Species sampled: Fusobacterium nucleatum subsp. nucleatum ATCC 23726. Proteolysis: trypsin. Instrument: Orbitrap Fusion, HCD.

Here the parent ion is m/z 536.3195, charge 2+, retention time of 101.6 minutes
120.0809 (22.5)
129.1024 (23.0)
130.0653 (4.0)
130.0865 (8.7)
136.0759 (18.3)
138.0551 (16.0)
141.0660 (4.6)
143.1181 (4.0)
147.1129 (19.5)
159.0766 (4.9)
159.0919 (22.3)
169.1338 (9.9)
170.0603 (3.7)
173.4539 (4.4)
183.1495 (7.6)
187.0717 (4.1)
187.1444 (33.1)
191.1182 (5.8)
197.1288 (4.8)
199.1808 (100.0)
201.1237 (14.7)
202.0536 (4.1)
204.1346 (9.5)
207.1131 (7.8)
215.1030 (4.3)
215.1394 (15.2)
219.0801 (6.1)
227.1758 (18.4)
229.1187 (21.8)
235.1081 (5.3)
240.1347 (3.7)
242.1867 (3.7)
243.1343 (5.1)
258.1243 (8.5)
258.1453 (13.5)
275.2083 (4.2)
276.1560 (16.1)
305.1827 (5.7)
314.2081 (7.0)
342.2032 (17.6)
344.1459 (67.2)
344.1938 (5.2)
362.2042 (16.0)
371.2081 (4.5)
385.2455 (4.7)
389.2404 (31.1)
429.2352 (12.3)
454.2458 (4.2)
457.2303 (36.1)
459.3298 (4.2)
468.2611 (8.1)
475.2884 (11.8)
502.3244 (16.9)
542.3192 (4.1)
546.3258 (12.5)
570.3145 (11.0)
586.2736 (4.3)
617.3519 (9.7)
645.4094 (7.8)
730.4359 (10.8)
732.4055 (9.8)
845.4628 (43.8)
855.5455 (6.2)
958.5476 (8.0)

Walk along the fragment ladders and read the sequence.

For the precursor at m/z 536.3195 in charge state 2+, the neutral mass is 1070.624 Da.

Take water plus a proton (19.018) as the start and read the y series from the C-terminus:
y1 147.1129: +128.0951 = K
y2 276.1560: +129.0431 = E
y3 389.2404: +113.0844 = L/I
y4 502.3244: +113.0840 = L/I
y5 617.3519: +115.0275 = D
y6 730.4359: +113.0840 = L/I
y7 845.4628: +115.0269 = D
y8 958.5476: +113.0848 = L/I
Going from the last y ion to the whole peptide (MH+): 113.08 = L/I

b series (read from the N-terminus; start 1.007, a proton):
b2 227.1758: +226.1685 = tentatively L/I + L/I
b3 342.2032: +115.0274 = D
b5 570.3145: +228.1113 = a gap consistent with D + L/I, or E + V, or M + P

The assignment is LIDLDILEK, and calculation gives its mass as 1070.622 Da. The masses do not tell L from I, so that choice is not read from the ladders.

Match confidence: 99%
Peak assignments: y1-H2O 129.1024, y1-NH3 130.0865, y1 147.1129, a2 199.1808, b2 227.1758, y2-H2O 258.1453, y2 276.1560, a3 314.2081, b3 342.2032, internal-DLD 344.1459, y3 389.2404, internal-IDLD 457.2303, y4 502.3244, a5 542.3192, b5 570.3145, y5 617.3519, y6 730.4359, y7 845.4628, y8 958.5476